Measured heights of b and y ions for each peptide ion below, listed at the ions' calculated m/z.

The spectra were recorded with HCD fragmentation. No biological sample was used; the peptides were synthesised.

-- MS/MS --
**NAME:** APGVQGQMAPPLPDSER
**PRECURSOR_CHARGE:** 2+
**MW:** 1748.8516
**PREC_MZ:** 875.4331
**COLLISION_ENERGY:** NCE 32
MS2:
910.46; 100 <y8> / 981.50; 25 <y9>
603.27; 24 <y5> / 1297.62; 23 <y12>
840.40; 21 <b9> / 1112.54; 17 <y10>
391.19; 16 <y3> / 1425.68; 11 <y13>
769.37; 11 <b8> / 813.41; 10 <y7>
325.19; 9 <b4> / 226.12; 9 <b3>
453.25; 9 <b5> / 839.91; 8 <y16++>
638.33; 6 <b7> / 175.12; 5 <y1>
1581.77; 5 <y15> / 1240.60; 5 <y11>
169.10; 4 <b2> / 455.74; 4 <y8++>
510.27; 3 <b6> / 1147.59; 2 <b12>
716.36; 2 <y6> / 304.16; 1 <y2>
506.22; 1 <y4> / 491.25; 1 <y9++>
937.46; 1 <b10> / 1524.75; 1 <y14>
713.34; 1 <y13++> / 791.39; 1 <y15++>

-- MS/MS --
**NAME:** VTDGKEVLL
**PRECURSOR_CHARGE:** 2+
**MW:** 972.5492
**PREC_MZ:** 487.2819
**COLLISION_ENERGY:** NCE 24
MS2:
773.44; 100 <y7> / 729.38; 63 <b7>
842.46; 58 <b8> / 874.49; 58 <y8>
201.12; 49 <b2> / 132.10; 45 <y1>
245.19; 21 <y2> / 630.31; 16 <b6>
658.41; 14 <y6> / 437.75; 10 <y8++>
421.73; 8 <b8++> / 501.27; 5 <b5>
365.19; 4 <b7++> / 316.15; 2 <b3>
601.39; 2 <y5>

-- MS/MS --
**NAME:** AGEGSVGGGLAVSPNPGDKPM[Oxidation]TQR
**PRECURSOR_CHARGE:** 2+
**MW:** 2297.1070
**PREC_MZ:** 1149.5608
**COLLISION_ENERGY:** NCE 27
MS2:
1343.64; 100 <y12> / 776.41; 84 <y6>
1256.61; 77 <y11> / 648.31; 63 <y5>
955.48; 53 <b12> / 1045.51; 50 <y9>
899.45; 46 <y18++> / 1042.52; 41 <b13>
1522.71; 39 <b18> / 856.42; 32 <b11>
1442.71; 31 <y13> / 1021.01; 31 <y21++>
1253.61; 27 <b15> / 1513.74; 24 <y14>
785.38; 21 <b10> / 1650.81; 20 <b19>
175.12; 16 <y1> / 757.38; 14 <y14++>
948.98; 13 <y19++> / 870.94; 12 <y17++>
1085.53; 11 <y22++> / 1797.89; 10 <y18>
842.43; 8 <y16++> / 1683.85; 7 <y16>
672.29; 7 <b9> / 992.50; 7 <y20++>
1114.04; 5 <y23++> / 501.23; 5 <b6>
558.25; 4 <b7> / 404.23; 4 <y3>
948.46; 4 <y8>

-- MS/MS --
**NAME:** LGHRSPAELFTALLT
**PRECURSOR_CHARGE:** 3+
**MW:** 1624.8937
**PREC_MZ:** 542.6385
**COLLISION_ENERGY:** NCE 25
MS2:
640.84; 100 <b12++> / 697.38; 65 <b13++>
605.32; 26 <b11++> / 120.07; 25 <y1>
233.15; 17 <y2> / 554.80; 12 <b10++>
481.26; 11 <b9++> / 753.92; 10 <b14++>
424.72; 6 <b8++> / 360.20; 2 <b7++>
848.44; 2 <b8> / 961.52; 2 <b9>
1280.67; 1 <b12> / 719.39; 1 <b7>
1108.59; 1 <b10> / 551.30; 1 <b5>
346.23; 1 <y3> / 1393.76; 1 <b13>
464.27; 1 <b4> / 308.17; 1 <b3>
324.68; 1 <b6++> / 171.11; 1 <b2>
756.91; 1 <y14++> / 276.16; 1 <b5++>

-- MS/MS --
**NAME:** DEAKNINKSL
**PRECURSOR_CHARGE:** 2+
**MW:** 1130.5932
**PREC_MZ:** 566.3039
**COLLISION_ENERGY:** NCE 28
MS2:
444.27; 100 <y8++> / 245.08; 77 <b2>
688.40; 77 <y6> / 219.13; 73 <y2>
913.47; 67 <b8> / 500.76; 61 <b9++>
785.38; 45 <b7> / 671.34; 45 <b6>
887.53; 36 <y8> / 816.49; 34 <y7>
508.79; 32 <y9++> / 461.27; 27 <y4>
347.23; 24 <y3> / 316.11; 23 <b3>
574.36; 15 <y5> / 457.24; 14 <b8++>
408.75; 13 <y7++> / 132.10; 11 <y1>
444.21; 10 <b4>

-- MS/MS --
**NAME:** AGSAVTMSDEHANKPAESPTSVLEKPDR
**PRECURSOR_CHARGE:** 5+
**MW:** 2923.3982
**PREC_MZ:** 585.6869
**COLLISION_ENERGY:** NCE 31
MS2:
769.71; 100 <y21+++> / 813.39; 63 <y22+++>
847.07; 62 <y23+++> / 387.20; 50 <y3>
216.10; 44 <b3> / 763.40; 43 <y14++>
644.34; 42 <y5> / 175.12; 41 <y1>
509.27; 40 <y14+++> / 659.34; 40 <y18+++>
757.42; 35 <y6> / 129.07; 34 <b2>
571.31; 30 <y10++> / 515.29; 28 <y4>
287.14; 27 <b4> / 614.83; 22 <y11++>
1141.62; 16 <y10> / 379.21; 14 <y6++>
679.35; 14 <y12++> / 522.79; 13 <y9++>
740.70; 13 <y20+++> / 702.36; 12 <y19+++>
714.87; 12 <y13++> / 386.20; 11 <b5>
613.66; 10 <y17+++> / 880.10; 10 <y24+++>
943.52; 10 <y8> / 856.49; 8 <y7>
1154.06; 8 <y21++> / 1228.65; 7 <y11>
472.26; 6 <y8++> / 428.75; 5 <y7++>

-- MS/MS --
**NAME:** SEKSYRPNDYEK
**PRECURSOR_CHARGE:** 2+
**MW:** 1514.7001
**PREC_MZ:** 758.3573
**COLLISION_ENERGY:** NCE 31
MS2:
1077.50; 100 <b9> / 650.32; 85 <y10++>
1369.60; 78 <b11> / 439.22; 68 <y3>
685.30; 67 <b11++> / 1171.54; 64 <y9>
147.11; 62 <y1> / 751.37; 38 <b6>
1240.56; 29 <b10> / 276.16; 26 <y2>
539.25; 24 <b9++> / 1084.51; 23 <y8>
765.34; 21 <y6> / 668.29; 21 <y5>
432.21; 15 <b4> / 554.25; 12 <y4>

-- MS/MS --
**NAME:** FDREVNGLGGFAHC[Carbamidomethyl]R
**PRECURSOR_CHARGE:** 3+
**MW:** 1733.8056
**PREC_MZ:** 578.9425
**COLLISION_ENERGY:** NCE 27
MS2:
804.36; 100 <y7> / 818.38; 58 <b7>
402.68; 44 <y7++> / 543.25; 38 <y4>
472.21; 30 <y3> / 1045.51; 23 <b10>
931.46; 23 <b8> / 747.34; 19 <y6>
374.17; 19 <y6++> / 690.31; 15 <y5>
335.15; 13 <y2> / 409.69; 13 <b7++>
345.66; 12 <y5++> / 272.13; 12 <y4++>
175.12; 12 <y1> / 988.48; 11 <b9>
761.36; 10 <b6> / 647.31; 10 <b5>
459.22; 5 <y8++> / 236.61; 4 <y3++>
487.73; 4 <y9++> / 381.18; 3 <b6++>
974.46; 3 <y9> / 700.84; 3 <b13++>
494.75; 3 <b9++> / 523.26; 3 <b10++>